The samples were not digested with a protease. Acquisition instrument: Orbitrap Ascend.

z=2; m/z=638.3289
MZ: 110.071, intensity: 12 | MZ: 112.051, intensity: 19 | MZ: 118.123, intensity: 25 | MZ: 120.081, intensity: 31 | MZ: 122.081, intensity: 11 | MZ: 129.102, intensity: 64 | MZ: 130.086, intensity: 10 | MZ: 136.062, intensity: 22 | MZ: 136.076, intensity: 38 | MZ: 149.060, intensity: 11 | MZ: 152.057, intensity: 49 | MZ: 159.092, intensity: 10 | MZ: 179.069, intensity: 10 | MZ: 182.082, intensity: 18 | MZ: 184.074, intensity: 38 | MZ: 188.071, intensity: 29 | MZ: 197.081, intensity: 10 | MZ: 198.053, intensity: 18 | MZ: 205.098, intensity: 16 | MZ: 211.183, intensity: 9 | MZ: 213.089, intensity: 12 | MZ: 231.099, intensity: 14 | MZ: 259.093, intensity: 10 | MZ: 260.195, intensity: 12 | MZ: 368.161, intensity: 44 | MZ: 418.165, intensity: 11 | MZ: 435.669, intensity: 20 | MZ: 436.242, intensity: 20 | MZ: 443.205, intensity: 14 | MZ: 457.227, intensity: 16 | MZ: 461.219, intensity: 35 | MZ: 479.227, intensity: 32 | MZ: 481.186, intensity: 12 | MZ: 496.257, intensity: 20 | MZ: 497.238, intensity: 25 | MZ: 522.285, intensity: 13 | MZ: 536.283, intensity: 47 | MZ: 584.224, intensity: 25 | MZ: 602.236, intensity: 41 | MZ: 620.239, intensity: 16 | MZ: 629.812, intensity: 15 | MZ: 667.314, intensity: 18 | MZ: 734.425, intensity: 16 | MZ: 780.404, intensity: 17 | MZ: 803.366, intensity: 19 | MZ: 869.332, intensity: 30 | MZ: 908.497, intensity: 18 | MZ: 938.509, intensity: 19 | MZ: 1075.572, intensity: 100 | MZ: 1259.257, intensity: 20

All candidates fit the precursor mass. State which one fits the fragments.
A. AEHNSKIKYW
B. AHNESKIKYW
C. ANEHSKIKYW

A, i.e. AEHNSKIKYW. Matches (b and y ions) = 9 for A, 7 for B and 7 for C.

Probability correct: 0.99
Peaks accounted for:
110.071  immonium H
136.076  immonium Y
159.092  immonium W
205.098  y(1)
368.161  y(2)
479.227  y(3)-NH3
496.257  y(3)
536.283  b(9)(2+)
629.812  p-NH3(2+)
667.314  b(6)
780.404  b(7)
908.497  b(8)
938.509  y(7)
1075.572  y(8)